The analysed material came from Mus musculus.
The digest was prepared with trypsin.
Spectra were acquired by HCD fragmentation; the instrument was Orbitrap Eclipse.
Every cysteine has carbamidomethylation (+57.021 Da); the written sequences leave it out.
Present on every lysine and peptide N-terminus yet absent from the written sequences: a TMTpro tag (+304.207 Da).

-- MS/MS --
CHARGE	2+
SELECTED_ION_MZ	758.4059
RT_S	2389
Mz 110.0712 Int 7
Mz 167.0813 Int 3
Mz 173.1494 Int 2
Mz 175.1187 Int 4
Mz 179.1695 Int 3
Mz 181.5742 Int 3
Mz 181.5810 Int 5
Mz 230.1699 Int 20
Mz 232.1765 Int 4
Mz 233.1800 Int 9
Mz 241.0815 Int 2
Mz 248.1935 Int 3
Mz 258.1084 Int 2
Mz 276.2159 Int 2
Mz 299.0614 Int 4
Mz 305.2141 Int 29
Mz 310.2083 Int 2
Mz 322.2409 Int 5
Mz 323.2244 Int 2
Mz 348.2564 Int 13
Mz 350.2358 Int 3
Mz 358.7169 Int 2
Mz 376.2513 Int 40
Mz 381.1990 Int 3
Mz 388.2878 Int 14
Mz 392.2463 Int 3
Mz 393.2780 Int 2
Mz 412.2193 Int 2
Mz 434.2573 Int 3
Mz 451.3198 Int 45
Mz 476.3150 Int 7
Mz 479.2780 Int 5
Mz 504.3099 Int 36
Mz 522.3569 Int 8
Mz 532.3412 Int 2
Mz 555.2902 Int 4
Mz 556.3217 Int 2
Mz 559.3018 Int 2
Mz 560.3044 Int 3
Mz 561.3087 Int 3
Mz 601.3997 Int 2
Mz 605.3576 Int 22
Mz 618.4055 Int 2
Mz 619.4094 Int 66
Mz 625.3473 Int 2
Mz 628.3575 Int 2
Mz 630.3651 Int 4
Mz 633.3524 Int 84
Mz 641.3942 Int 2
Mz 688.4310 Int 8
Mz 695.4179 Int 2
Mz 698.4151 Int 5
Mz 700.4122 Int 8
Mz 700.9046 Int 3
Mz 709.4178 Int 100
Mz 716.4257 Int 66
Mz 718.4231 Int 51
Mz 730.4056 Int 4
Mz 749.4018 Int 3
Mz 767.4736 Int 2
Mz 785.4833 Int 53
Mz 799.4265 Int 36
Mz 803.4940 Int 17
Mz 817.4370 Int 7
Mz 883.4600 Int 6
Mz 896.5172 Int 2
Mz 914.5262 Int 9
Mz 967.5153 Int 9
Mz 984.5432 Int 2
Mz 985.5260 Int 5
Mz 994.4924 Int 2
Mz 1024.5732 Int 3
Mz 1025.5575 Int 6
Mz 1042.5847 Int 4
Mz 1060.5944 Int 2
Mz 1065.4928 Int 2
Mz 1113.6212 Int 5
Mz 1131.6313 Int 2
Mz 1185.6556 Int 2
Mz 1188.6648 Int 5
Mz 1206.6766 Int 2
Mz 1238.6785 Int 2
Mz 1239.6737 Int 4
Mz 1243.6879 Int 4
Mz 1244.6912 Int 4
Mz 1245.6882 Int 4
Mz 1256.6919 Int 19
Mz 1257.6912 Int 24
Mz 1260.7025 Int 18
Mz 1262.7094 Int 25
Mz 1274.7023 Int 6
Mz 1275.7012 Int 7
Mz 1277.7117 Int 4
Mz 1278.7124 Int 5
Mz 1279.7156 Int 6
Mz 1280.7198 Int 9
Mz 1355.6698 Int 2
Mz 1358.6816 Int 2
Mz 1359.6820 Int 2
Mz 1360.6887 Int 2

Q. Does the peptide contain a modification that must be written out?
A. Reportable modification: yes; phosphorylation on S5.

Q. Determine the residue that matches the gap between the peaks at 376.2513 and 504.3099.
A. Taking the difference yields 128.0586, in agreement with glutamine (Q), residue mass 128.0586.

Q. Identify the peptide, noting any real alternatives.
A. AQEPS(ph)PAK
Reliability: 99%
Alternatives: none

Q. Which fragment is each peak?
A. 451.32 is y1 | 522.36 is y2 | 619.41 is y3 | 883.46 is y5 | 376.25 is b1 | 504.31 is b2 | 633.35 is b3 | 730.41 is b4 | 1065.49 is b7 | 601.40 is y3-H2O | 688.43 is y4-H3PO4 | 785.48 is y5-H3PO4 | 914.53 is y6-H3PO4 | 994.49 is y6-H2O | 1042.58 is y7-H3PO4 | 799.43 is b5-H3PO4 | 967.52 is b7-H3PO4 | 348.26 is a1 | 476.32 is a2 | 605.36 is a3 | 709.42 is precursor-H3PO4^2+ | 749.40 is precursor-H2O^2+ | 258.11 is int(QE) | 305.21 is cleaved tag

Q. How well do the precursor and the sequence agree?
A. The deviation from the calculated m/z of 758.4068 is -1.2 ppm.

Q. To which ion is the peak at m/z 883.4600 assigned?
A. For m/z 883.4600, the assignment is y5: the last 5 residues (PSPAK), charge 1+.

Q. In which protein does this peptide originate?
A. Ubiquitin carboxyl-terminal hydrolase 42 (Usp42, B2RQC2), residues 932 to 939.

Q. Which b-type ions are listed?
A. b1, b2, b3, b4 and b7.